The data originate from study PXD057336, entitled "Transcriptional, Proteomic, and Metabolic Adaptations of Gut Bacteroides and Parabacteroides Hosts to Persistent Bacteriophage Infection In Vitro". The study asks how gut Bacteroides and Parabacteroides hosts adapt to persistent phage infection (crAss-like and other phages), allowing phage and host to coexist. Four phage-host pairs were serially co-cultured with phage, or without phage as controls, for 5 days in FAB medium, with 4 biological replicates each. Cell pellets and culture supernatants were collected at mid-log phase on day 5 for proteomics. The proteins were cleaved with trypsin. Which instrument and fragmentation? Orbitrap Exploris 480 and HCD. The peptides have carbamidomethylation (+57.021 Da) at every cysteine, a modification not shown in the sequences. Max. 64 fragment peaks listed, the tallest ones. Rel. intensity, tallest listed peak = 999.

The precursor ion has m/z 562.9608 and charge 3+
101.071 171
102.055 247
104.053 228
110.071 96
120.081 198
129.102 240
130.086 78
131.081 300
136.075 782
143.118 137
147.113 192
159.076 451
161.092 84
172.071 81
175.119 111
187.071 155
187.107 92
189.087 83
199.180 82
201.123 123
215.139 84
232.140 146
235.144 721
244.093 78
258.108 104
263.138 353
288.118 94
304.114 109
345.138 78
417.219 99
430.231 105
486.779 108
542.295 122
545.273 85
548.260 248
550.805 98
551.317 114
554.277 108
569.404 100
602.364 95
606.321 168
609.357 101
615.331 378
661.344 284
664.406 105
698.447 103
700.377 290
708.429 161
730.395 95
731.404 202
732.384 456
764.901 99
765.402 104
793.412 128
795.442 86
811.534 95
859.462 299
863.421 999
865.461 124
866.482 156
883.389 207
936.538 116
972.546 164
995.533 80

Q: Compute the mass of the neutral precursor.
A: Taking the proton mass 1.00728 off the m/z and then multiplying by 3 gives 1685.861 Da.

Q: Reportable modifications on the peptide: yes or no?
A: No modifications to list.

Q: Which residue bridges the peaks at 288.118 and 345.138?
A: Gap: 57.020 | Match: glycine (G) | Residue mass: 57.021

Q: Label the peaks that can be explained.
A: 175.119 y1+ | 232.140 y2+ | 602.364 y5+ | 731.404 y6+ | 859.462 y7+ | 430.231 y7++ | 972.546 y8+ | 486.779 y8++ | 550.805 y9++ | 615.331 y10++ | 700.377 y12++ | 764.901 y13++ | 793.412 y14++ | 159.076 b2+ | 288.118 b3+ | 345.138 b4+ | 542.295 y9-NH3++ | 606.321 y10-H2O++ | 131.081 a2+ | 244.093 int(GEG) | 101.071 immonium Q | 102.055 immonium E | 765.402 y13++ M+1

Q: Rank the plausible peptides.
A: TGEGIEQIQEELKGR
Probability: 99%
Other candidates: none
Further peaks fit a co-eluting peptide: NGSAMLFVSAK [z=2] - 147.113 y1+ | 172.071 b2+ | 551.317 y5+ | 664.406 y6+ | 795.442 y7+ | 866.482 y8+